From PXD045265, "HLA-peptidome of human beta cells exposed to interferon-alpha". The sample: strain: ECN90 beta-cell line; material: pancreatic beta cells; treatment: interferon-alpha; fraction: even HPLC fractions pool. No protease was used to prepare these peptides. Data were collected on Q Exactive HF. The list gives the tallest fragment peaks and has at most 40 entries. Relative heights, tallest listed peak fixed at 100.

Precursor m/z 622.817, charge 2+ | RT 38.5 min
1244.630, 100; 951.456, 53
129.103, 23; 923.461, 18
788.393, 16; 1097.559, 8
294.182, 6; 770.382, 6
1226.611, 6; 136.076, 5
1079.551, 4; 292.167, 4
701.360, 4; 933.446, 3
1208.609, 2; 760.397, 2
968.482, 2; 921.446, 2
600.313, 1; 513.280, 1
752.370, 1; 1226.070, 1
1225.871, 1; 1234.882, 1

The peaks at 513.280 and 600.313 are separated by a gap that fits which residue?
The distance between the peaks is 87.033, which fits the residue mass of serine (S), 87.032.

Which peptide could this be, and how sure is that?
RLNESTSYKF (prob. 0.99)

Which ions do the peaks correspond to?
immonium Y 136.076
y2 294.182
b4 513.280
b5 600.313
b6 701.360
a7 760.397
b7-H2O 770.382
b7 788.393
a8 923.461
b8-H2O 933.446
b8 951.456
b9 1079.551
p 1244.630

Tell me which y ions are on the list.
y2.

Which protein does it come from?
Fibronectin type-III domain-containing protein 3A (FNDC3A, Q9Y2H6), residues 1012 to 1021.

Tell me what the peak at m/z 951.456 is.
Ion b8 is the peak at m/z 951.456: the first 8 residues (RLNESTSY), charge 1+.